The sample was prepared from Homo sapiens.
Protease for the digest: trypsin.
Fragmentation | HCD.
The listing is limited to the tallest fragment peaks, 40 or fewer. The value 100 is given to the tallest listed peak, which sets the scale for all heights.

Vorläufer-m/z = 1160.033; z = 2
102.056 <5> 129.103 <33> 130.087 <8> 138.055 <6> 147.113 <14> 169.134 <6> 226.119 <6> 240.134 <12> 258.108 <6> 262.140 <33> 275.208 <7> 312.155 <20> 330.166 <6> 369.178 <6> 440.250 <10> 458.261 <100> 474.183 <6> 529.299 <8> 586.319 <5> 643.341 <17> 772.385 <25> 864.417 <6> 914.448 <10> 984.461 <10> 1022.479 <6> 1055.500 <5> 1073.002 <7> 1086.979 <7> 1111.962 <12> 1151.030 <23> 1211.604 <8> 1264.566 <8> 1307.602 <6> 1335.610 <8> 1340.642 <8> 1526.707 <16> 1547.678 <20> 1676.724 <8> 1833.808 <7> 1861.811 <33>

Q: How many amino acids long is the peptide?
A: 23 amino acid residues.

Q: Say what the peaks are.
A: 147.113 y1 +K | 262.140 y2 +D | 458.261 y4 +PV | 529.299 y5 +A | 586.319 y6 +G | 643.341 y7 +G | 772.385 y8 +E | 984.461 y10 +PD | 1055.500 y11 +A | 1211.604 y12 +R | 1340.642 y13 +E | 1526.707 y15 +GE | 914.448 y18 2+ +TSL | 1022.479 y20 2+ +SE | 1073.002 y21 2+ +T | 1264.566 b12 | 1335.610 b13 +A | 1547.678 b15 +PD | 1676.724 b16 +E | 1861.811 b19 +GGA | 1086.979 b22 2+ +PVD | 129.103 y1-H2O | 130.087 y1-NH3 | 440.250 y4-H2O | 258.108 b3-H2O | 474.183 b5-H2O | 1307.602 a13 | 1833.808 a19 | 1151.030 prec-H2O 2+ | 226.119 int(GAP) | 312.155 int(PVD) | 102.056 Imm-E

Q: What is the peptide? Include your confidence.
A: {"SSTSETSLGEERAPDEGGAPVDK": 0.99}

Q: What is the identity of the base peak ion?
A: The peak at m/z 458.261 is assigned to y4, which represents the last 4 residues (PVDK), charge 1+.

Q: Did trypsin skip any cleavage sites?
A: Count: 1. Location: after R12.

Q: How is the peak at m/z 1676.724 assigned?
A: m/z: 1676.724 | Ion: b16 | Description: the first 16 residues (SSTSETSLGEERAPDE), charge 1+

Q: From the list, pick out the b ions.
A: b12, b13, b15, b16, b19 and b22.